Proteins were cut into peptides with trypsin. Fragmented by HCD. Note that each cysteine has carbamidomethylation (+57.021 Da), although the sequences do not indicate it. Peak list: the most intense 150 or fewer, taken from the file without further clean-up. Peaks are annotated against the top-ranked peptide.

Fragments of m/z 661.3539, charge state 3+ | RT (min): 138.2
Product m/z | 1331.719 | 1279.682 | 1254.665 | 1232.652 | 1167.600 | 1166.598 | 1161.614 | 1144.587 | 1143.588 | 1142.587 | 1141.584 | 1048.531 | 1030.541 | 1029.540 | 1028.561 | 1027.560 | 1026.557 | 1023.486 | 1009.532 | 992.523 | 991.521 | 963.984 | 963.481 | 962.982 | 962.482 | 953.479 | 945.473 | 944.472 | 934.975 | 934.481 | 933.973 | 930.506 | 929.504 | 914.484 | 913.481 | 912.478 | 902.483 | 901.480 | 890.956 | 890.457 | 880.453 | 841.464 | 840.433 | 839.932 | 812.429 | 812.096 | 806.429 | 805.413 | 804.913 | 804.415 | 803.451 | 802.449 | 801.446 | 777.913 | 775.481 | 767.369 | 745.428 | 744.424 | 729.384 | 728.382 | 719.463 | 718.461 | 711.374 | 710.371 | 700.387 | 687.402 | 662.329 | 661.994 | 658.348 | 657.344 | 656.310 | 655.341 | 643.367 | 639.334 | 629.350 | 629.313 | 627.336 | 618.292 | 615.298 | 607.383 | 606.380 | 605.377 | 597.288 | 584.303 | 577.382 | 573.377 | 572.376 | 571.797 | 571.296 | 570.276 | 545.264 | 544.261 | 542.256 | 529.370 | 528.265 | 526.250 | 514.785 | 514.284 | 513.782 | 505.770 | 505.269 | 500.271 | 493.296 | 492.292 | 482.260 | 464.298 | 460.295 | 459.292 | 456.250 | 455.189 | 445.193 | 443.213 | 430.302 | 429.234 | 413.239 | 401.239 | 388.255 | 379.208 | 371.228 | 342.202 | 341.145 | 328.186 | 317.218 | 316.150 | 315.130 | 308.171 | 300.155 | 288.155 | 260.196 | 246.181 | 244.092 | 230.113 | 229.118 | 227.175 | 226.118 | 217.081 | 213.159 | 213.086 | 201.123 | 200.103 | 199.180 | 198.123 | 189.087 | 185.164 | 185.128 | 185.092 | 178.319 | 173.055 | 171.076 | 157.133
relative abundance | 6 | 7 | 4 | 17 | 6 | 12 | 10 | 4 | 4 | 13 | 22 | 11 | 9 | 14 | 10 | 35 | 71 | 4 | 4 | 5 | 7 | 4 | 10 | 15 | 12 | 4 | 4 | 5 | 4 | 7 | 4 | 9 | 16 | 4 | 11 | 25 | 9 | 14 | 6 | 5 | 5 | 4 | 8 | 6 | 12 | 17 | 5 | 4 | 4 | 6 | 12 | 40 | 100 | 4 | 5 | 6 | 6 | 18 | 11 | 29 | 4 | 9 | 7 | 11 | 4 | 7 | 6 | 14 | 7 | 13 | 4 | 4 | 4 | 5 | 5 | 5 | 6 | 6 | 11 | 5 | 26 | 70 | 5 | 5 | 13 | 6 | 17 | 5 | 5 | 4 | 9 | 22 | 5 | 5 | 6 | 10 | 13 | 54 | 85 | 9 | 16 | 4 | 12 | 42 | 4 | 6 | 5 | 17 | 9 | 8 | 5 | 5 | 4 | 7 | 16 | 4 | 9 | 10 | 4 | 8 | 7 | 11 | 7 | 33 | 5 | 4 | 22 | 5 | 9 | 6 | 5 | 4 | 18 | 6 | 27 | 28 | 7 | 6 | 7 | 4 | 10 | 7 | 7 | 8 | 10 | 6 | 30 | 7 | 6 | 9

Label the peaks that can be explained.
260.196: y2
388.255: y3
459.292: y4
572.376: y5
687.402: y6
744.424: y7
801.446: y8
929.504: y9
1026.557: y10
513.782: y10^2
1141.584: y11
571.296: y11^2
1254.665: y12
217.081: b2
316.150: b3
429.234: b4
544.261: b5
657.344: b6
728.382: b7
841.464: b8
371.228: y3-17
912.478: y9-17
456.250: y9-18^2
1009.532: y10-17
505.269: y10-17^2
526.250: b5-18
639.334: b6-18
710.371: b7-18
189.087: a2
288.155: a3
401.239: a4
629.350: a6
700.387: a7
991.521: precursor^2
157.133: int. LA-28
173.055: int. GD
185.092: int. DP-28
185.128: int. LA
185.164: int. VL-28
198.123: int. PQ-28
200.103: int. AQ
201.123: int. LD-28
213.086: int. DP
213.159: int. VL
226.118: int. PQ
229.118: int. LD
300.155: int. DLA
328.186: int. DVL
341.145: int. DPQ
342.202: int. LDL
413.239: int. LDLA
443.213: int. DVLD
455.189: int. PQGGD
460.295: y4 iso1
505.770: y10-17^2 iso1
514.284: y10^2 iso1
514.785: y10^2 iso2
545.264: b5 iso1
571.797: y11^2 iso1
573.377: y5 iso1
658.348: b6 iso1
711.374: b7-18 iso1
729.384: b7 iso1
745.428: y7 iso1
802.449: y8 iso1
803.451: y8 iso2
913.481: y9-17 iso1
914.484: y9-17 iso2
930.506: y9 iso1
1027.560: y10 iso1
1028.561: y10 iso2
1142.587: y11 iso1
1143.588: y11 iso2
1144.587: y11 iso3

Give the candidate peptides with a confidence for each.
TDVLDLAIDPQGGDIAQLK 0.99

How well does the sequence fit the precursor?
m/z calculated: 661.3529. Resulting error: +1.6 ppm.

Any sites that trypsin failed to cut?
None present.

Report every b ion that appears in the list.
b2, b3, b4, b5, b6, b7 and b8.

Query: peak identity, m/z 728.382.
The peak at m/z 728.382 is the ion b7, which here means the first 7 residues (TDVLDLA), charge 1+.